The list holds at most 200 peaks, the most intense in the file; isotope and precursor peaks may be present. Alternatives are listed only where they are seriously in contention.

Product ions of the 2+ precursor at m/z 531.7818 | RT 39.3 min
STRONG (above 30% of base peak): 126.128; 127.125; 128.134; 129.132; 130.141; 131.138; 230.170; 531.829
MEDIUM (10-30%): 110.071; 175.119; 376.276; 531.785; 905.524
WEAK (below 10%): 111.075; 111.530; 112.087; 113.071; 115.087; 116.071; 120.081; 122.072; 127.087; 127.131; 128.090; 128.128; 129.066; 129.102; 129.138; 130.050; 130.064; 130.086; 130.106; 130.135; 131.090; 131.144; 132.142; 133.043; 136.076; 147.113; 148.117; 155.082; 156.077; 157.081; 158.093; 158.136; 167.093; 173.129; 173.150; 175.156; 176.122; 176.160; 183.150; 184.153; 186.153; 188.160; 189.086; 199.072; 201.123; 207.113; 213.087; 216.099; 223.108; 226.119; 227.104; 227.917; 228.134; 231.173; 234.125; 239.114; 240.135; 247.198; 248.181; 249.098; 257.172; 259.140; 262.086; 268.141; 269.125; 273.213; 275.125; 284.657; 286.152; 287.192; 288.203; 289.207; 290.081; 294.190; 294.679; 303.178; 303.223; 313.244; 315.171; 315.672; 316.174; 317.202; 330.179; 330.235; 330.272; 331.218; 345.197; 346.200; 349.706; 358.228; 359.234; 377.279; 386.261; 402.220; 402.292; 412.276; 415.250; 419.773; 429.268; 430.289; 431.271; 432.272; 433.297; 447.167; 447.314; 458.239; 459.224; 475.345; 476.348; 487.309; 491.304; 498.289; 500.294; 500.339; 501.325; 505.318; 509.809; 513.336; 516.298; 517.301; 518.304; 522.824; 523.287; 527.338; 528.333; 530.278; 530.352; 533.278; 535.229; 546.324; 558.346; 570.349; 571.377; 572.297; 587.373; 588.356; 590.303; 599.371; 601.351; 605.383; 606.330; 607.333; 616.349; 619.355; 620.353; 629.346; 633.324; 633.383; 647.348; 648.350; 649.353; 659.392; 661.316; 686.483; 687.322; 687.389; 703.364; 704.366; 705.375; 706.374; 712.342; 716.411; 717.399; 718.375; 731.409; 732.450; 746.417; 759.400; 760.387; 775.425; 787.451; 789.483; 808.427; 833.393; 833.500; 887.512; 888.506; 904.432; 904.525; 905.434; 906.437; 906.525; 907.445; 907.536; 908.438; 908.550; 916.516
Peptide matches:
1. [+229.1629]-DGAGMVQR	0.90
Elemental formula: C40[13C]4H76N13[15N]O14S; Calculated mass: 1061.5491 Da; Mass error: -0.0 ppm; From protein: SH2B adapter protein 1 (SH2B1, Q9NRF2); Residues: 242-249; Stretches of unproven order: G4-M5
Peak identities:
m/z 112.087: R-NH3 immonium
m/z 126.128: reporter ion
m/z 127.125: reporter ion
m/z 127.131: reporter ion
m/z 128.128: reporter ion
m/z 128.134: reporter ion
m/z 129.132: reporter ion
m/z 129.138: reporter ion
m/z 130.135: reporter ion
m/z 130.141: reporter ion
m/z 131.138: reporter ion
m/z 131.144: reporter ion
m/z 132.142: reporter ion iso1
m/z 158.093: y1-NH3
m/z 175.119: y1
m/z 176.122: y1 iso1
m/z 230.170: cleaved tag
m/z 231.173: cleaved tag iso1
m/z 286.152: y2-NH3
m/z 303.178: y2
m/z 317.202: a1
m/z 345.197: b1
m/z 346.200: b1 iso1
m/z 402.220: b2
m/z 531.785: prec++
m/z 590.303: y5
m/z 633.324: a5
m/z 661.316: b5
m/z 718.375: y7
m/z 760.387: b6

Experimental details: The sample is from Homo sapiens. Conditions of this sample: strain: HEK293; material: cell lysate; treatment: anti-myc co-immunoprecipitation (PMP22 bait); extract: anti-myc immunoprecipitate; method: TMT 6-plex, MudPIT LC-MS/MS. The protein sample was treated with trypsin for digestion. Fragmented by HCD.